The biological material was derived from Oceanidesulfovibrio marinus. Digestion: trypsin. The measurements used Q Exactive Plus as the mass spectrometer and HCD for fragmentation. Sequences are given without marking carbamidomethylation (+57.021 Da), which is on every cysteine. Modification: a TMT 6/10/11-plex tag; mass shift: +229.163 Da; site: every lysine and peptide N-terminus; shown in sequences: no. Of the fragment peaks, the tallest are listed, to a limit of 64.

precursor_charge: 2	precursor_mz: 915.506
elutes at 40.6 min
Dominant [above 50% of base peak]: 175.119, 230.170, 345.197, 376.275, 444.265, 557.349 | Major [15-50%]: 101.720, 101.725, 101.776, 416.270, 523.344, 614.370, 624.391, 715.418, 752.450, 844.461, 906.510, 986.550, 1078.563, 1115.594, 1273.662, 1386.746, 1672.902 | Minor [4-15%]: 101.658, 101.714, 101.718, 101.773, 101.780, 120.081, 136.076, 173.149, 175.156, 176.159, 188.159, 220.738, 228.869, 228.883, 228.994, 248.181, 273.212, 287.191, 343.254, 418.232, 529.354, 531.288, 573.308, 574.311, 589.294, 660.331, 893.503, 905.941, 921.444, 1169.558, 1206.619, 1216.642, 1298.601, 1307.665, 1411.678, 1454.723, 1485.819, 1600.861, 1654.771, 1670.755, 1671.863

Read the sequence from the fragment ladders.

Precursor neutral mass is 1828.997 Da (m/z 915.506, charge state 2+).

y-ion ladder, read starting at the C-terminus, from H2O plus a proton (19.018):
y1 376.275: +357.257 = K(+229.16)
y2 523.344: +147.069 = F
y3 624.391: +101.047 = T
y4 752.450: +128.059 = Q
y6 986.550: +234.100 = possibly A + Y, or F + S, or H + P (order not shown)
y7 1115.594: +129.044 = E
y8 1216.642: +101.048 = T
y9 1273.662: +57.020 = G
y10 1386.746: +113.084 = L/I
y11 1485.819: +99.073 = V
Delta (MH+ - last y): 344.19 = D with the terminal +229.16

b series, read from the N-terminus, beginning at a proton (1.007):
b1 345.197: +344.190 = D with the terminal +229.16
b2 444.265: +99.068 = V
b3 557.349: +113.084 = L/I
b4 614.370: +57.021 = G
b5 715.418: +101.048 = T
b6 844.461: +129.043 = E
b8 1078.563: +234.102 = possibly A + Y, or F + S, or H + P (order not shown)
b9 1206.619: +128.056 = Q
b10 1307.665: +101.046 = T
b11 1454.723: +147.058 = F
What is left from the last b ion to MH+ less water: 357.27 = K(+229.16)

Sequence with mass gaps: DVLGTE<234.102>QTFK. Each L may be isoleucine.

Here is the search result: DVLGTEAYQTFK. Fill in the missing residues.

The gap of 234.102 is AY, calculated 234.100.
Calculated mass 1828.998 Da; observed 1828.997 Da.

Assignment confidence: near certain, 99%
Fragment matches: 230.17 -> whole tag, 345.20 -> b(1), 444.27 -> b(2), 376.28 -> y(1), 557.35 -> b(3), 844.46 -> b(6), 624.39 -> y(3), 1273.66 -> y(9), 523.34 -> y(2), 416.27 -> a(2), 986.55 -> y(6), 1386.75 -> y(10), 614.37 -> b(4), 752.45 -> y(4), 715.42 -> b(5), 1078.56 -> b(8), 1115.59 -> y(7), 1206.62 -> b(9), 136.08 -> imm. Y, 1485.82 -> y(11), 1216.64 -> y(8), 120.08 -> imm. F, 529.35 -> a(3), 1307.67 -> b(10), 1454.72 -> b(11)
Probable co-eluting peptide: GMGNAGGFTFELQDR/2 at m/z 914.95, with 175.12 -> y(1), 418.23 -> b(2), 531.29 -> y(4), 589.29 -> b(4), 660.33 -> b(5), 921.44 -> b(8), 1169.56 -> b(10), 1298.60 -> b(11), 1411.68 -> b(12), 1654.77 -> b(14)